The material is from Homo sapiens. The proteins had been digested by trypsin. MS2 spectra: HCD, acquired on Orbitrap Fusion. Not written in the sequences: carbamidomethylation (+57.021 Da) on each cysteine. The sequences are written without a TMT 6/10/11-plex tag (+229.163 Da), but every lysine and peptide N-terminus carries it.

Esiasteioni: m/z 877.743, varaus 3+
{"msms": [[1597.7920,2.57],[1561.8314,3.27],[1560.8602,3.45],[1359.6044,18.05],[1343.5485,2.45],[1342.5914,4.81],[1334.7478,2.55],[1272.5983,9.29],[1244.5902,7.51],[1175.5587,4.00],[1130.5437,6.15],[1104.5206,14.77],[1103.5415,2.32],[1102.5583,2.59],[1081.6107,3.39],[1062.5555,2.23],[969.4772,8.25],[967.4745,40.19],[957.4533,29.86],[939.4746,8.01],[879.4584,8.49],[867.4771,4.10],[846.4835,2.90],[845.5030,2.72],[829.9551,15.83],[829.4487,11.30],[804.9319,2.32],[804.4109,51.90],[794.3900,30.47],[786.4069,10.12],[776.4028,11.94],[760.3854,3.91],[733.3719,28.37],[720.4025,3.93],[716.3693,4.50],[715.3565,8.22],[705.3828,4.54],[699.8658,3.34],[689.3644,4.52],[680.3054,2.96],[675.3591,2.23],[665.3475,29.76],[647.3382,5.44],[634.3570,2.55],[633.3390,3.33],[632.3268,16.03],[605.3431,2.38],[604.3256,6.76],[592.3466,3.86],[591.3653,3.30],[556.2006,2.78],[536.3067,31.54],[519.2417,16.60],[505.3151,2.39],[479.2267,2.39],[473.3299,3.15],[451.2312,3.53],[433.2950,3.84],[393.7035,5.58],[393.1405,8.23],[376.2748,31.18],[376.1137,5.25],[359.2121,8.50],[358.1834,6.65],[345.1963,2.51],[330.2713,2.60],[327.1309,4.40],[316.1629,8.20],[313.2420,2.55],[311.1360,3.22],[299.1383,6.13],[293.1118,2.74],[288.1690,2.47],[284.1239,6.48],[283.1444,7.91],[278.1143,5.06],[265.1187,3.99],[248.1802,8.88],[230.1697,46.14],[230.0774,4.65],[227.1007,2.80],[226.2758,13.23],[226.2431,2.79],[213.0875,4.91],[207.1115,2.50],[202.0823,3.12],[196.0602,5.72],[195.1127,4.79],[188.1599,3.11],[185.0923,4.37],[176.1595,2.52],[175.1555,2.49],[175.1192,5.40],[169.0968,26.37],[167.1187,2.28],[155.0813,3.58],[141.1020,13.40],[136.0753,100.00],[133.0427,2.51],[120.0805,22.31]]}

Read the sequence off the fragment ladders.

Precursor (3+) at m/z 877.743: neutral mass 2630.207 Da.

y ladder as read from the C-terminus, with water plus a proton (19.018) as the base:
y1 376.2748: +357.2570 = K(+229.16)
y2 536.3067: +160.0319 = C(+57.02)
y3 665.3475: +129.0408 = E
y4 794.3900: +129.0425 = E
y5 957.4533: +163.0633 = Y
y6 1104.5206: +147.0673 = F
y7 1175.5587: +71.0381 = A
Interval from the last y ion to the full peptide (MH+): 1455.66 = an unassigned stretch

b series, N-terminal residue first, counted from a proton (1.007):
b1 359.2121: +358.2048 = E with the terminal +229.16
b2 519.2417: +160.0296 = C(+57.02)
b3 632.3268: +113.0851 = L/I
b4 733.3719: +101.0451 = T
b5 804.4109: +71.0390 = A
b6 967.4745: +163.0636 = Y
b7 1130.5437: +163.0692 = Y
b8 1244.5902: +114.0465 = N
b9 1359.6044: +115.0142 = D

The complement of y 1175.5587 lies 97.06 from b 1359.6044: P

Peptide: ECLTAYYNDPAFYEECK | calculated mass: 2630.207 Da. The mass differences alone cannot distinguish L from I.

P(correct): 99%
Ions assigned: 120.0805 is immonium F, 133.0427 is immonium C(cam), 136.0753 is immonium Y, 141.1020 is PA-CO internal, 169.0968 is PA internal, 185.0923 is DP-CO internal, 202.0823 is ND-CO internal, 213.0875 is DP internal, 230.0774 is ND internal, 230.1697 is intact tag, 265.1187 is YE-CO internal, 278.1143 is YN internal, 283.1444 is FY-CO internal, 284.1239 is DPA internal, 293.1118 is YE internal, 299.1383 is YY-CO internal, 311.1360 is FY internal, 316.1629 is PAF internal, 327.1309 is YY internal, 359.2121 is b1, 376.2748 is y1, 393.1405 is YND internal, 479.2267 is y5^2, 519.2417 is b2, 536.3067 is y2, 556.2006 is YYND internal, 604.3256 is a3, 632.3268 is b3, 647.3382 is y3-H2O, 665.3475 is y3, 705.3828 is a4, 715.3565 is b4-H2O, 733.3719 is b4, 786.4069 is b5-H2O, 794.3900 is y4, 804.4109 is b5, 939.4746 is a6, 957.4533 is y5, 967.4745 is b6, 1104.5206 is y6, 1130.5437 is b7, 1175.5587 is y7, 1244.5902 is b8, 1342.5914 is b9-NH3, 1359.6044 is b9